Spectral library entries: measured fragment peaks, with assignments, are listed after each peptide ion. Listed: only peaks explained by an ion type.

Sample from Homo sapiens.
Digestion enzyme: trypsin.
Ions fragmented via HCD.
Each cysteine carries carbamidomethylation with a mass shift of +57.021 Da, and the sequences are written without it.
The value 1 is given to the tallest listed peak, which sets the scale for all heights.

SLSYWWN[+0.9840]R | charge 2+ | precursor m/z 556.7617
'136.076': 0.03 (immonium Y)
'159.092': 0.03 (immonium W)
'173.129': 0.66 (a(2))
'175.119': 0.05 (y(1))
'201.124': 0.28 (b(2))
'223.108': 0.08 (SY-CO internal)
'251.103': 0.04 (SY internal)
'270.145': 0.05 (b(3)-H2O)
'288.155': 0.07 (b(3))
'290.146': 0.03 (y(2))
'331.655': 0.02 (y(4)++)
'433.209': 0.03 (b(4)-H2O)
'447.698': 0.07 (y(6)-H2O++)
'476.225': 0.16 (y(3))
'547.757': 0.07 (precursor-H2O++)
'662.305': 0.36 (y(4))
'825.369': 0.24 (y(5))
'894.388': 0.02 (y(6)-H2O)
'912.400': 1.00 (y(6))
Posterior probability: 0.99